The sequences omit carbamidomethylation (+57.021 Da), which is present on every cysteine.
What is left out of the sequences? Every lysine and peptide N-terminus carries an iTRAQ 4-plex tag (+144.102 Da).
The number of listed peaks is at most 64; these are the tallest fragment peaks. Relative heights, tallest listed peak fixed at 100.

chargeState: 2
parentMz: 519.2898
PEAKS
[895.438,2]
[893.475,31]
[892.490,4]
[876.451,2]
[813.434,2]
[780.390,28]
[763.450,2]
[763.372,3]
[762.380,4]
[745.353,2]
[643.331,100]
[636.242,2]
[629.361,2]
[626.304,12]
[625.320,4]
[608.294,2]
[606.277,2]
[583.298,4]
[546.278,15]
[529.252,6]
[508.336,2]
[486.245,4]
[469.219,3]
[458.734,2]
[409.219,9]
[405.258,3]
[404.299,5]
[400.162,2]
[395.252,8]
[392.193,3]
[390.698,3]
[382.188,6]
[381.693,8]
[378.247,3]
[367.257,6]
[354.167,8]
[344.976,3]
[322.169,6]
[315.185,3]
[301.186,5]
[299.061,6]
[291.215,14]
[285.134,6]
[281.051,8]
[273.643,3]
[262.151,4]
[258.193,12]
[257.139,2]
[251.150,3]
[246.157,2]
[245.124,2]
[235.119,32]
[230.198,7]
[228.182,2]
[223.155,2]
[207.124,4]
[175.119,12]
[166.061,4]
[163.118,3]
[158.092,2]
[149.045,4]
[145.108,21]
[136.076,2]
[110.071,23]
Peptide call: LHPHFSR (99%)
PTMs: only the fixed ones
Calculated monoisotopic mass: 1036.5688 Da
Error: -3.6 ppm
Share of listed intensity explained: 71%
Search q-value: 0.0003
Precursor neutral mass: 1036.565 Da
What each peak is: 110.071 is immonium H, 145.108 is whole tag, 158.092 is y1-17, 175.119 is y1, 207.124 is int HP-28, 230.198 is a1, 235.119 is int HP, 245.124 is y2-17, 257.139 is int HF-28, 258.193 is b1, 262.151 is y2, 273.643 is y4^2+, 285.134 is int HF, 315.185 is b4^2+, 322.169 is y5^2+, 367.257 is a2, 381.693 is y6-18^2+, 382.188 is y6-17^2+, 390.698 is y6^2+, 392.193 is y3-17, 395.252 is b2, 409.219 is y3, 469.219 is int PHFS, 529.252 is y4-17, 546.278 is y4, 625.320 is y5-18, 626.304 is y5-17, 629.361 is b4, 643.331 is y5, 762.380 is y6-18, 780.390 is y6

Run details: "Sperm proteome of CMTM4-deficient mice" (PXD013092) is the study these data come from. The sample was obtained from Mus musculus. Sample conditions: material: sperm; itraq mix: Cmtm4 knockout and wild type. Digestion protease: trypsin. Spectra from Q Exactive.